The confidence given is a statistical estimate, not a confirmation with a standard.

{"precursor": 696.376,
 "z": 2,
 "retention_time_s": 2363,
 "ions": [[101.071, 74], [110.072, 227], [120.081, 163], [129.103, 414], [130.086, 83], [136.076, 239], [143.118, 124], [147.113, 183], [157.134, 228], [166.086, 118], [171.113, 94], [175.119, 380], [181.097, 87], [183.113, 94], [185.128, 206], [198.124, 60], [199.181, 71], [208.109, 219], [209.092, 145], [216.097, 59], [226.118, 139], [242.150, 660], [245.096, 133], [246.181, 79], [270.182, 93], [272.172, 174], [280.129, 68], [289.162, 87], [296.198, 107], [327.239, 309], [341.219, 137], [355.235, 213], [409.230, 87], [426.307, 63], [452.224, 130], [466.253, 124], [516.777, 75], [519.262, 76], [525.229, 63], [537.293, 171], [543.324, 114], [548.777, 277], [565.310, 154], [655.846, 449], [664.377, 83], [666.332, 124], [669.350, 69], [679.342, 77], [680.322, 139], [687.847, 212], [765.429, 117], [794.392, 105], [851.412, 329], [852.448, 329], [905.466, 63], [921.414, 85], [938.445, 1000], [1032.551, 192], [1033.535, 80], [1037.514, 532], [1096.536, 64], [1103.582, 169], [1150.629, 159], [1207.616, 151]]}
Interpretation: ALGLVSGQEAGPHR
Match confidence: 0.99
Competing matches: n/a
PTMs: none
Formula: C59H98N20O19
Calculated mass: 1390.7317 Da
Matched intensity: 49%
Bond coverage: 11 of 13
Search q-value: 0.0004
From protein: Lysine-specific demethylase 5C (KDM5C, P41229)
Location: 829-842
Observed mass: 1390.737 Da
Order not shown by the fragments: A1-L2, P12-H13
Peaks accounted for: {"y1": 175.119, "y3": 409.230, "y4": 466.253, "y5": 537.293, "y6": 666.332, "y7": 794.392, "y8": 851.412, "y9": 938.445, "y10": 1037.514, "y10++": 519.262, "y12": 1207.616, "b2": 185.128, "b3": 242.150, "b4": 355.235, "y9-NH3": 921.414, "a2": 157.134, "a4": 327.239, "internal LG-CO": 143.118, "internal LG": 171.113, "internal AGP": 226.118, "internal GLV": 270.182, "Q immonium": 101.071, "H immonium": 110.072}

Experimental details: Organism: Homo sapiens. The sample: strain: VCaP; material: prostate cancer cell line. Digestion was done with trypsin. Fragmentation was carried out by HCD, with Q Exactive Plus as the instrument.